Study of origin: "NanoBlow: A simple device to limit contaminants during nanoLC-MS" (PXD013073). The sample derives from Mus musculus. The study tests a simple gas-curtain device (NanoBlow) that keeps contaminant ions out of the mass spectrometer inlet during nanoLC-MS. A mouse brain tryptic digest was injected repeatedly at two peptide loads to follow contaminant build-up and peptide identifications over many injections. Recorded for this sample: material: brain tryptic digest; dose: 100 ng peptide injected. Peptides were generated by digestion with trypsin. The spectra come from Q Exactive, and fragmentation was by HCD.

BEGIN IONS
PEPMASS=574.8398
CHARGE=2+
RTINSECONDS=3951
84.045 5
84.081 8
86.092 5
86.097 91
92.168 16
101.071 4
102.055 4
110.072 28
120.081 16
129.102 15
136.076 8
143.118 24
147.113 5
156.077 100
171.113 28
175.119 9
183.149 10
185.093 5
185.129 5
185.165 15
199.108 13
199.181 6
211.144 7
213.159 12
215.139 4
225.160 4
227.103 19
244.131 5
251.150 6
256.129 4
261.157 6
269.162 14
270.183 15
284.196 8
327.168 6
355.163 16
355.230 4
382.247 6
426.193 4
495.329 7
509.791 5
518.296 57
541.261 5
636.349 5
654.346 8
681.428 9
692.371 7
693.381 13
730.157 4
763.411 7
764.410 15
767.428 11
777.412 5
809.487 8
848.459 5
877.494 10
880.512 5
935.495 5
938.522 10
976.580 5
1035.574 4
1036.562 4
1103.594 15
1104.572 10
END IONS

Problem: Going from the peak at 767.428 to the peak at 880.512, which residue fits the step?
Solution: Gap: 113.084 | Match: leucine or isoleucine (L/I) | Residue mass: 113.084

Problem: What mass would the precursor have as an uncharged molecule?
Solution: Mass (neutral) 1147.665 Da, computed as (m/z − 1.00728) × 2.

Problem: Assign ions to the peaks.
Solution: 84.045 is imm E-H2O, 86.097 is imm L/I, 101.071 is imm Q, 102.055 is imm E, 110.072 is imm H, 156.077 is y1, 183.149 is a2, 185.165 is int VL-CO, 199.108 is int PE-CO, 211.144 is b2, 213.159 is int VL, 227.103 is int PE, 251.150 is y2-H2O, 269.162 is y2, 355.163 is int PEQ, 382.247 is y3, 495.329 is y4, 518.296 is y9²⁺, 541.261 is int PEQSV, 654.346 is b6, 681.428 is y6, 767.428 is b7, 809.487 is y7, 880.512 is b8, 938.522 is y8, 976.580 is b9-NH3, 1035.574 is y9

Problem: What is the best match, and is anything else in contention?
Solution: {"IPEQSVLLLH": "near certain"}

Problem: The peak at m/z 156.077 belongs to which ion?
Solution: m/z: 156.077 | Ion: y1 | Description: the last residue (H), charge 1+

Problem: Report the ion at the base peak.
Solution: The peak at m/z 156.077 is the ion y1, which here means the last residue (H), charge 1+.

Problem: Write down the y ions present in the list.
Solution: y1, y2, y3, y4, y6, y7, y8 and y9.